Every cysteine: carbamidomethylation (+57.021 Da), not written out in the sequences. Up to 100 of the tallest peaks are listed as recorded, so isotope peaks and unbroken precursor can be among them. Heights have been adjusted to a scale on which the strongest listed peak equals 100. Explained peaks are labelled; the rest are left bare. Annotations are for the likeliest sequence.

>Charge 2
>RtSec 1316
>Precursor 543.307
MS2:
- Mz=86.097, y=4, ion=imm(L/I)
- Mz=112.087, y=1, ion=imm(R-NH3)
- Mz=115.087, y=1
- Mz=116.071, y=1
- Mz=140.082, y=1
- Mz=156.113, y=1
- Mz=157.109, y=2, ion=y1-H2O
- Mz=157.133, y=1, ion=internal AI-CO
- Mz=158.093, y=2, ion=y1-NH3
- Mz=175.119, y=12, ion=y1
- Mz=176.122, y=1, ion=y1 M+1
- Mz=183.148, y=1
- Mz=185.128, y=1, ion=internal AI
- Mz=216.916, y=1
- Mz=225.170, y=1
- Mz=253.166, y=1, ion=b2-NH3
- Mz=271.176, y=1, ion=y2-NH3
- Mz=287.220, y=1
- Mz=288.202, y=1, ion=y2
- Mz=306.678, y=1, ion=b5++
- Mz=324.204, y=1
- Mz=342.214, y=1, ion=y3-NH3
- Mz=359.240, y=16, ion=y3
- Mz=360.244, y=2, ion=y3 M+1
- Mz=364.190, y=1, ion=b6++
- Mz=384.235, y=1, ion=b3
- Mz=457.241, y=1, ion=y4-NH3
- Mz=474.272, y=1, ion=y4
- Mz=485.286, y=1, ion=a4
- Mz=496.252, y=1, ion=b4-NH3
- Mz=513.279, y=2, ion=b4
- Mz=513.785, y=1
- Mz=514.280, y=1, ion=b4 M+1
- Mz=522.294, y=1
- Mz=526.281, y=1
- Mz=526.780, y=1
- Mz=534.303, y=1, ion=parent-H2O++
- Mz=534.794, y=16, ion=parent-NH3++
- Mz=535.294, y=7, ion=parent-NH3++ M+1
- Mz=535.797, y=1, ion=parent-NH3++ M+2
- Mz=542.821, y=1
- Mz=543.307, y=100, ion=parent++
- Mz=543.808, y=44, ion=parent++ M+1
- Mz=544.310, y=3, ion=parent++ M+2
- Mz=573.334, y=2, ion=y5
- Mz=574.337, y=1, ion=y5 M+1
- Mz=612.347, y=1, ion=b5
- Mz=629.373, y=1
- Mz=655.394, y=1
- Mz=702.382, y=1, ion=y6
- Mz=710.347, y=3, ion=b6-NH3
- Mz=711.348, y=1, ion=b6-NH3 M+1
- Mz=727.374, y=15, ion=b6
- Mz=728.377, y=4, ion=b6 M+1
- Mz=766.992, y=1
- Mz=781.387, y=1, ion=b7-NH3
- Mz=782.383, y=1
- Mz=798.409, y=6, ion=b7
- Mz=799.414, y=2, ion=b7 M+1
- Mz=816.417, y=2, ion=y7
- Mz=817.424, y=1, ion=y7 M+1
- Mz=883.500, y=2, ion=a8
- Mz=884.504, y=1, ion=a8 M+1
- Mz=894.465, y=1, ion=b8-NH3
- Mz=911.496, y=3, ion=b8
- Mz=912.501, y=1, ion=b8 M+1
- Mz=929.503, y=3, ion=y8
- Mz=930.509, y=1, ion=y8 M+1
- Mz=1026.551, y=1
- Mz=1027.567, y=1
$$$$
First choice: RLNEVDAIR
Probability correct: 99%
Modifications: none
Calculated monoisotopic mass: 1084.5989 Da
Explained intensity: 96%
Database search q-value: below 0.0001
Source protein: Glutamine synthetase (glnA, Q0RFE4)
Measured neutral mass: 1084.599 Da

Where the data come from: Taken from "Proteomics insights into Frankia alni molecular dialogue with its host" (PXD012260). Sample origin: Frankia alni ACN14a. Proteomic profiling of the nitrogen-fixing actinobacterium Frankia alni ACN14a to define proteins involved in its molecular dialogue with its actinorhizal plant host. The sample: strain: ACN14a. The protease here was trypsin. Instrument | Q Exactive.